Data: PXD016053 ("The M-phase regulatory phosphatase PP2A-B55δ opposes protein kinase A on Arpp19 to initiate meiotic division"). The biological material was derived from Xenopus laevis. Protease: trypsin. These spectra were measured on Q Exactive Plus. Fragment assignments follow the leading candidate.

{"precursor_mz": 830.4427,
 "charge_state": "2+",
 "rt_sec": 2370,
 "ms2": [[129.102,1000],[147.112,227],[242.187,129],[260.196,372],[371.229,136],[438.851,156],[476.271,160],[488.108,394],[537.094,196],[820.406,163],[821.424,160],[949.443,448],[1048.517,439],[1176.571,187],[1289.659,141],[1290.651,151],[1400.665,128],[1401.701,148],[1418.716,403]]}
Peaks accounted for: y1-H2O = 129.102, y1 = 147.112, b2 = 242.187, y2 = 260.196, b3 = 371.229, y4 = 476.271, y7 = 820.406, y8 = 949.443, y9 = 1048.517, y10 = 1176.571, y11 = 1289.659, y12 = 1418.716
Proposed peptide: KLELQVESQESEIK [99%]
PTMs: none
Elemental formula: C71H122N18O27
Monoisotopic mass: 1658.8727 Da
Backbone bonds with an ion: 9 of 13
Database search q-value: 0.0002
Neutral mass: 1658.871 Da